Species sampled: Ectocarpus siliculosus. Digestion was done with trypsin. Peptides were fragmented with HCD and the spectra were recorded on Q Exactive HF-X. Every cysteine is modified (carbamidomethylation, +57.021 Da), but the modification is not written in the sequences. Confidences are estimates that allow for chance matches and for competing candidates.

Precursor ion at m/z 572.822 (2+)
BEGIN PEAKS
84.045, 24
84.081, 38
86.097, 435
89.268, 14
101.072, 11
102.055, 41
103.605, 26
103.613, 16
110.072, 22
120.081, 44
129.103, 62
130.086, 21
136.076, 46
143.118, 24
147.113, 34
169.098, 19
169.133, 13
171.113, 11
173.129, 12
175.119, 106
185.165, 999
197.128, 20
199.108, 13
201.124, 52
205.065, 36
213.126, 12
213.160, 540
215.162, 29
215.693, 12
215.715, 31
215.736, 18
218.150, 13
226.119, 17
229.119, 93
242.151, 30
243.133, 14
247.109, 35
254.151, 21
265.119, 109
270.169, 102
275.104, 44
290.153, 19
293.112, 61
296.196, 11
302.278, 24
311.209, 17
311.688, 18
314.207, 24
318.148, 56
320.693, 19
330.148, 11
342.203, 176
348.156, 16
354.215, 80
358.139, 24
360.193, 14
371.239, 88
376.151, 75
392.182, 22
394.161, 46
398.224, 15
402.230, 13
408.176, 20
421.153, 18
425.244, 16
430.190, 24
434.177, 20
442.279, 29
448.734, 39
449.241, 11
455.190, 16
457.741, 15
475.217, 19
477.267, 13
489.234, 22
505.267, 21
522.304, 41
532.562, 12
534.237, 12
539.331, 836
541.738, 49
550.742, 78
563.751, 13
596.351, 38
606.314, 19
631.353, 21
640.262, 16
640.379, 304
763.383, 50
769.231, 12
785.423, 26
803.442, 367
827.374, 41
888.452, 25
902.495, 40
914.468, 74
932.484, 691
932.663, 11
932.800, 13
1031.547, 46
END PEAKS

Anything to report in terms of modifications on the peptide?
Negative.

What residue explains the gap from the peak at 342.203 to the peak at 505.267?
Delta = 163.064; match: tyrosine (Y) (residue mass 163.063).

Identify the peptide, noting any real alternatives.
- LVEYTPAPVR - very strong, 99%

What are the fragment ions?
a2 185.165, y5 539.331, y8 932.484, b2 213.160, immonium L/I 86.097, y7 803.442, y6 640.379, b3 342.203, int. YT 265.119, y1 175.119, y5^2 270.169, int. VE 229.119, y3 371.239, y3-NH3 354.215, int. EYT-H2O 376.151, y8-H2O 914.468, int. EY 293.112, int. VE-CO 201.124, int. EYT 394.161, y9 1031.547, immonium Y 136.076, int. EY-H2O 275.104, y5-NH3 522.304, immonium E 102.055, int. YT-H2O 247.109, y4 442.279, a3 314.207, immonium E-H2O 84.045, int. VEY 392.182, b4 505.267, int. PV 197.128, y6^2 320.693, b5 606.314, int. PA 169.098, y6-H2O^2 311.688, y8-H2O^2 457.741, int. PV-CO 169.133, int. TP 199.108, int. TP-CO 171.113

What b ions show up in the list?
b2, b3, b4 and b5.

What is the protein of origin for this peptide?
Similar to Uncharacterized protein conserved in bacteria with a cystatin-like fold (Esi_0027_0131, D7FUF8), residues 353 to 362.

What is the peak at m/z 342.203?
What appears at m/z 342.203 is b3, namely the first 3 residues (LVE), charge 1+.

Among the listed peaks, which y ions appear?
y1, y3, y4, y5, y6, y7, y8 and y9.